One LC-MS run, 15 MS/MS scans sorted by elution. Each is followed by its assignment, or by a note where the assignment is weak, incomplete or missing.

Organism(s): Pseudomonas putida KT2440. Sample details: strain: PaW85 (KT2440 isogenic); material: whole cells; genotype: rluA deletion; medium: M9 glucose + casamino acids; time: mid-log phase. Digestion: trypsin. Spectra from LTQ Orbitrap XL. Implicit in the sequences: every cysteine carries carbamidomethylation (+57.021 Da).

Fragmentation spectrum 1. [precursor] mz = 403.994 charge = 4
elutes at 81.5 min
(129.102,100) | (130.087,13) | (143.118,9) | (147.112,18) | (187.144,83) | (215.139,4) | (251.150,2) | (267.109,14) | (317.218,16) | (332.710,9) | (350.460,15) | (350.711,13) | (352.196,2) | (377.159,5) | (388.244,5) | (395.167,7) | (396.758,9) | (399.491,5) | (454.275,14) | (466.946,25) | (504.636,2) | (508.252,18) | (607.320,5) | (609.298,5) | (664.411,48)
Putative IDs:
* TLHEQLVKPLHGLK 0.90
* TLHDQLIKPLHGLK 0.05
The evidence is split between these peptides.
Theoretical neutral mass: 1611.9461 Da
Explained intensity: 97%
Protein match: Bifunctional protein PutA (putA, Q88D80)
Measured neutral mass: 1611.947 Da
Matched peaks (top candidate): 129.10 = y1-H2O; 130.09 = y1-NH3; 147.11 = y1; 187.14 = a2; 215.14 = b2; 251.15 = internal-LH; 267.11 = internal-HE; 317.22 = y3; 332.71 = y6++; 350.46 = y12++++; 350.71 = y12++++ isotope; 352.20 = b3; 377.16 = internal-HEQ-H2O; 388.24 = y7-NH3++; 395.17 = internal-HEQ; 396.76 = y7++; 399.49 = prec-H2O++++; 454.28 = y4; 466.95 = y12+++; 504.64 = y13+++; 508.25 = internal-LHEQ; 609.30 = b5; 664.41 = y6

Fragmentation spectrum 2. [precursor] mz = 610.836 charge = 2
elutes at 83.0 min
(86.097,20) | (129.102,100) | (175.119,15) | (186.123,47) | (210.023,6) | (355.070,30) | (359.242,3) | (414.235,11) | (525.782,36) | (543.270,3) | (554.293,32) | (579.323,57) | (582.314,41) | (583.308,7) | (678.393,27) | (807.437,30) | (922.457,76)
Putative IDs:
* LGKDEVGYALR 0.99
Theoretical neutral mass: 1219.6561 Da
Explained intensity: 66%
Protein match: hydroxymethylpyrimidine kinase (thiD, Q88DP2)
Measured neutral mass: 1219.657 Da
Matched peaks: 86.10 = L/I immonium; 175.12 = y1; 186.12 = internal-GK; 359.24 = y3; 414.24 = b4; 525.78 = y9++; 554.29 = y10++; 579.32 = y5; 678.39 = y6; 807.44 = y7; 922.46 = y8

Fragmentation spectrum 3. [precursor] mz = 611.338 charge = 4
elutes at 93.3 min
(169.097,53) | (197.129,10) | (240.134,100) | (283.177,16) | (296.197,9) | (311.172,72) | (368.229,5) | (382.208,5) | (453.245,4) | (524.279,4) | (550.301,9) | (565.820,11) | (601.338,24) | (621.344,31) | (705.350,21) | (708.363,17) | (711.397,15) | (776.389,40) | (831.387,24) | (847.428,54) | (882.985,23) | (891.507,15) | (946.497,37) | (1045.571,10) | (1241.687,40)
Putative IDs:
* AAPAPAAKPAAAAAAPVVVAAGDRTEK 0.90
Theoretical neutral mass: 2441.3391 Da
Explained intensity: 91%
Protein match: Dihydrolipoyllysine-residue succinyltransferase component of 2-oxoglutarate dehydrogenase complex (odhB, A0A7W2QHR2)
Measured neutral mass: 2441.323 Da
Matched peaks: 169.10 = internal-AP; 197.13 = internal-PV; 240.13 = b3; 283.18 = a4; 296.20 = internal-PVV; 311.17 = b4; 368.23 = internal-PAAK; 382.21 = internal-PAAAA; 453.25 = internal-PAAAAA; 550.30 = b7; 565.82 = b14++; 601.34 = b15++; 621.34 = y12++; 705.35 = y6; 711.40 = y23+++; 776.39 = y7; 847.43 = y8; 882.99 = y19++; 946.50 = y9; 1045.57 = y10; 1241.69 = y12

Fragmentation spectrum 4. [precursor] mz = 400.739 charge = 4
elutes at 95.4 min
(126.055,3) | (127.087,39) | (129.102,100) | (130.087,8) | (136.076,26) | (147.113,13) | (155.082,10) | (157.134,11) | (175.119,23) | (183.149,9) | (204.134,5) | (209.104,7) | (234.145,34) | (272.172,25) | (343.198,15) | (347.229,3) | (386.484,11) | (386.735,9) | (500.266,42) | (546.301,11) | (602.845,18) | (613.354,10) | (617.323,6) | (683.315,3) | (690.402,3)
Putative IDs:
* GPLKLSADKTELISK 0.99
Theoretical neutral mass: 1598.9243 Da
Explained intensity: 59%
Protein match: UPF0434 protein PP_1901 (PP_1901, Q88LM8)
Measured neutral mass: 1598.927 Da
Matched peaks: 127.09 = a2; 129.10 = y1-H2O; 130.09 = y1-NH3; 147.11 = y1; 155.08 = b2; 234.15 = y2; 347.23 = y3; 386.48 = y14++++; 386.74 = y14++++ isotope; 546.30 = y10++; 602.85 = y11++; 690.40 = y6

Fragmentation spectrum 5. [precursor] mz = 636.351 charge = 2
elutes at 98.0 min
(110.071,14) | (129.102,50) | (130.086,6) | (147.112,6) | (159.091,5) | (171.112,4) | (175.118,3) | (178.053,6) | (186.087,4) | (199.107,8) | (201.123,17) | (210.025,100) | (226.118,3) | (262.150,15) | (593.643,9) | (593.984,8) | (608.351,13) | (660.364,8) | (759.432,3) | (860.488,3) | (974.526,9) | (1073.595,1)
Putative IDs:
* TPVNTVLVADSR 0.99
Theoretical neutral mass: 1270.6881 Da
Explained intensity: 19%
Protein match: ATP-dependent DNA helicase RecG (recG, Q88C73)
Measured neutral mass: 1270.687 Da
Matched peaks: 171.11 = a2; 175.12 = y1; 199.11 = b2; 262.15 = y2; 660.36 = y6; 759.43 = y7; 860.49 = y8; 974.53 = y9; 1073.60 = y10

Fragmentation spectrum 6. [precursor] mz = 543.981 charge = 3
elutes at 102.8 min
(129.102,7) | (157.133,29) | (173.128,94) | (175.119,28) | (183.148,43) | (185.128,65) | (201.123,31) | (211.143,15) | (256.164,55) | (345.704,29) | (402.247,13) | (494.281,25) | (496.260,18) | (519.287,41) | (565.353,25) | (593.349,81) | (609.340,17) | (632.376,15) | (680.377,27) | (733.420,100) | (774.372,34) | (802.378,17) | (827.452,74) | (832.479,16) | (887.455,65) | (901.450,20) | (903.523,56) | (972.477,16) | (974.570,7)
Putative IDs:
* LRSHVPIFALSPHR 0.99
Theoretical neutral mass: 1628.9263 Da
Explained intensity: 36%
Protein match: Pyruvate kinase (pykA, Q88N54)
Measured neutral mass: 1628.921 Da
Matched peaks: 175.12 = y1; 345.70 = b6++; 402.25 = b7++; 494.28 = b4; 496.26 = y4; 519.29 = y9++; 565.35 = a5; 593.35 = b5; 609.34 = y5; 680.38 = y6; 827.45 = y7

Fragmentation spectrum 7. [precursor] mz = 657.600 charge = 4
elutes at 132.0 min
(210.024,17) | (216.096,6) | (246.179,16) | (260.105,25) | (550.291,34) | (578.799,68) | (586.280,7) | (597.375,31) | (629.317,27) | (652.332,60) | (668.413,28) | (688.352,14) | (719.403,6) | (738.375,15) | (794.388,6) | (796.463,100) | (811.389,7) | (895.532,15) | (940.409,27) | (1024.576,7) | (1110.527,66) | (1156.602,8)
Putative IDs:
* LREVVAQVEQTAFGPAQNEKGEVK 0.90
Theoretical neutral mass: 2626.3715 Da
Explained intensity: 64%
Protein match: NAD-specific glutamate dehydrogenase (gdhB, Q88L55)
Measured neutral mass: 2626.371 Da
Matched peaks: 246.18 = y2; 550.29 = y10++; 578.80 = y11++; 597.38 = b5; 652.33 = y12++; 668.41 = b6; 738.38 = y14++; 796.46 = b7; 895.53 = b8; 1024.58 = b9; 1156.60 = y11

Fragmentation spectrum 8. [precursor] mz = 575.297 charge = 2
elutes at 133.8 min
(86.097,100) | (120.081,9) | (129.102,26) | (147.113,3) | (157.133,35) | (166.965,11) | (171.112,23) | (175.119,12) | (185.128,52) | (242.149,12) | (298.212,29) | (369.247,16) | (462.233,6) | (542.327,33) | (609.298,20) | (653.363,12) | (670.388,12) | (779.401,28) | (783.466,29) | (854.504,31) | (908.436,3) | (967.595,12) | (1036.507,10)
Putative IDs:
* LGAEGLFSAER 0.99
Theoretical neutral mass: 1148.5826 Da
Explained intensity: 42%
Protein match: Exodeoxyribonuclease 7 large subunit (xseA, Q88P26)
Measured neutral mass: 1148.579 Da
Matched peaks: 86.10 = L/I immonium; 120.08 = F immonium; 171.11 = b2; 175.12 = y1; 242.15 = b3; 462.23 = y4; 609.30 = y5; 779.40 = y7; 1036.51 = y10

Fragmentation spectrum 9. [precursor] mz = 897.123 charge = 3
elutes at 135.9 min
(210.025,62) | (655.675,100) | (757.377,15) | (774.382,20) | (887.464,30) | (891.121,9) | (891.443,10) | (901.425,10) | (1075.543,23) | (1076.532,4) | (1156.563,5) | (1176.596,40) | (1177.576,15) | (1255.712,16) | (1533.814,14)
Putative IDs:
* EDRPTSSKPSAPFITSTLQQAASNR 0.90
Theoretical neutral mass: 2688.3467 Da
Explained intensity: 47%
Protein match: DNA topoisomerase 1 (topA, Q88KZ9)
Measured neutral mass: 2688.347 Da
Matched peaks: 757.38 = b14++; 774.38 = y7; 887.46 = y8; 891.12 = prec-H2O+++; 891.44 = prec-NH3+++; 901.43 = b8; 1075.54 = y10; 1156.56 = b11; 1176.60 = y11; 1533.81 = y14

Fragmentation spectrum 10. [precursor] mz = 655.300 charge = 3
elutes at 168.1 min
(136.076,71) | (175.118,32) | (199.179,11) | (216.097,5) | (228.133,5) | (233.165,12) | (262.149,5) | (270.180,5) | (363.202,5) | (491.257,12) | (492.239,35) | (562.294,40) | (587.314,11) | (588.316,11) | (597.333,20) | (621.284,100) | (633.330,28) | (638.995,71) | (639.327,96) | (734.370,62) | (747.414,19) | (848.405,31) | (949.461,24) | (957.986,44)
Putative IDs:
* LFPGNYDEYMTAATQSR 0.90
Theoretical neutral mass: 1962.8782 Da
Explained intensity: 35%
Protein match: Probable ATP-binding protein YbiT (ybiT, Q88IR3)
Measured neutral mass: 1962.878 Da
Matched peaks: 136.08 = Y immonium; 175.12 = y1; 233.17 = a2; 262.15 = y2; 491.26 = y4; 562.29 = y5; 633.33 = y6; 734.37 = y7

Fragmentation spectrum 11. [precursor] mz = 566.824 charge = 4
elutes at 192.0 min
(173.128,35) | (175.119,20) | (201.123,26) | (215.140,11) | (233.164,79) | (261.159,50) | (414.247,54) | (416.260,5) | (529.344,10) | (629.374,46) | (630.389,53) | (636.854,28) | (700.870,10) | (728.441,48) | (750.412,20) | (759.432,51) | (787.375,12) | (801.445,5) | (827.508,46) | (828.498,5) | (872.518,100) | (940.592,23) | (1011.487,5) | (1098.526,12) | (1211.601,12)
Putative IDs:
* LSLEGLHDFQAIIVVSKPAAR 0.45
* LSLEGLHDFQAILVVSKPAAR 0.45
The I/L forms fit the peaks equally well.
Measured neutral mass: 2263.267 Da
Matched peaks (top candidate): 173.13 = a2; 175.12 = y1; 201.12 = b2; 414.25 = y4; 629.37 = y6; 728.44 = y7; 750.41 = b7; 827.51 = y8; 940.59 = y9; 1211.60 = b11

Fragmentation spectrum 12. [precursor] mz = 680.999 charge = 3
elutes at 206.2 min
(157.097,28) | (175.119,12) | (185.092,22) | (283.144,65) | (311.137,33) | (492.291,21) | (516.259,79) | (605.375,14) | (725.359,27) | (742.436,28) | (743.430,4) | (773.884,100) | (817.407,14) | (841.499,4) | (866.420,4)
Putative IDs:
* YFPSPGGSDEYVHLFLGR 0.99
Theoretical neutral mass: 2039.9741 Da
Explained intensity: 81%
Protein match: ADP-ribose pyrophosphatase (nudF, Q88DA8)
Measured neutral mass: 2039.975 Da
Matched peaks: 157.10 = internal-PS-CO; 175.12 = y1; 185.09 = internal-PS; 283.14 = a2; 311.14 = b2; 492.29 = y4; 605.38 = y5; 725.36 = y13++; 742.44 = y6; 773.88 = y14++; 817.41 = y15++; 841.50 = y7

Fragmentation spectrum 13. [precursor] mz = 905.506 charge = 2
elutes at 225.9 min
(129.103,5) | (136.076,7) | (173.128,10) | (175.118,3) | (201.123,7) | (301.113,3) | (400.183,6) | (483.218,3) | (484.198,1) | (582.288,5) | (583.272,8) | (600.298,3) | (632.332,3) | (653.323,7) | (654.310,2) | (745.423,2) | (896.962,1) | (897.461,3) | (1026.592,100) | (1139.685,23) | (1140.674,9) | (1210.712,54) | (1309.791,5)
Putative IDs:
* TVADNVALPLALAGELSR 0.90
Theoretical neutral mass: 1808.9996 Da
Explained intensity: 91%
Protein match: Methionine import ATP-binding protein MetN 1 (metN1, Q88RL5)
Measured neutral mass: 1808.997 Da
Matched peaks: 173.13 = a2; 175.12 = y1; 201.12 = b2; 301.11 = internal-ADN; 400.18 = internal-VADN; 483.22 = b5-H2O; 484.20 = b5-NH3; 582.29 = b6-H2O; 583.27 = b6-NH3; 600.30 = b6; 632.33 = y6; 653.32 = b7-H2O; 654.31 = b7-NH3; 745.42 = y7; 1026.59 = y10; 1139.69 = y11; 1210.71 = y12; 1309.79 = y13

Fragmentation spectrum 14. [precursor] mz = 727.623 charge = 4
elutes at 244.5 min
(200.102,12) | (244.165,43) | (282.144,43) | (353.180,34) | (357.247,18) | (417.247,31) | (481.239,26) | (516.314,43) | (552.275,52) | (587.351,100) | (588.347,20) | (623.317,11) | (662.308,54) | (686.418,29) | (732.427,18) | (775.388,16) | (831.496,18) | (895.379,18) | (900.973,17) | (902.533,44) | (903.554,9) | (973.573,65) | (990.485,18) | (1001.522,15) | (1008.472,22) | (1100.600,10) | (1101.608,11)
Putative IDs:
* LTQDDHNALVDAASDKLVDEAVAVLER 0.90
Theoretical neutral mass: 2906.4621 Da
Explained intensity: 37%
Protein match: Transcriptional regulator (PP_0163, Q88RG7)
Measured neutral mass: 2906.463 Da
Matched peaks: 417.25 = y3; 516.31 = y4; 587.35 = y5; 686.42 = y6; 895.38 = b8; 900.97 = y17++; 1001.52 = y9; 1008.47 = b9; 1100.60 = y10; 1101.61 = y10 isotope

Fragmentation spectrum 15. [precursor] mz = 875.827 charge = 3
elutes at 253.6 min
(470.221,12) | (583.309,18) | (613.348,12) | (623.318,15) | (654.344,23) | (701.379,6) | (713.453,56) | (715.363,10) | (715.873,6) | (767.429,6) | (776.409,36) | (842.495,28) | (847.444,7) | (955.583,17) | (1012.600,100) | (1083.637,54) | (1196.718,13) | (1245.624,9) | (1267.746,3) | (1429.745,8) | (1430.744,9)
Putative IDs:
* YKGQWLPATEALAIAGLEPLTLAAK 0.90
Theoretical neutral mass: 2624.4578 Da
Explained intensity: 84%
Protein match: Histidine ammonia-lyase (hutH, Q88CZ7)
Measured neutral mass: 2624.459 Da
Matched peaks: 470.22 = internal-PATEA; 583.31 = internal-PATEAL; 623.32 = b11++; 713.45 = y7; 776.41 = b6; 842.50 = y8; 955.58 = y9; 1012.60 = y10; 1083.64 = y11; 1196.72 = y12; 1245.62 = b11; 1267.75 = y13; 1429.75 = b13; 1430.74 = b13 isotope